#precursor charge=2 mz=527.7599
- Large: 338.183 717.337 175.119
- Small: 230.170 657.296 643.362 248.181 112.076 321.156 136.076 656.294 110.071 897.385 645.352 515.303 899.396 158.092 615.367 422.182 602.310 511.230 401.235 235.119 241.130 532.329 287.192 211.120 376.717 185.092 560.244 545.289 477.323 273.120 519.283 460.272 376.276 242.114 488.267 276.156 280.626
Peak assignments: 338.183 = y2, 717.337 = b6, 175.119 = y1, 230.170 = tag ion, 321.156 = y2-NH3, 136.076 = imm. Y, 158.092 = y1-NH3, 602.310 = b5, 401.235 = b2, 287.192 = b1, 545.289 = b4, 460.272 = a3, 488.267 = b3
Best match: [+229.1629]-GNSGGDYR (confidence 99%)
Mods: a TMT 6/10/11-plex tag on the N-terminus
Formula: C40[13C]4H68N13[15N]O16
Mass error: +1.0 ppm
Share of listed intensity explained: 56%
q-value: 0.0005
From protein: ATP-dependent RNA helicase A (DHX9, Q08211)
Taxon: Homo sapiens
Observed mass: 1053.505 Da
Order not fixed by the main ion series: none

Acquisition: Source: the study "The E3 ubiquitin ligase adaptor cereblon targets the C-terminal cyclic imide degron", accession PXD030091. The study covers Homo sapiens and Bos taurus. Sample details: strain: HEK293T; material: cells. The protease here was trypsin. MS instrument: Orbitrap Fusion Lumos | fragmentation: HCD.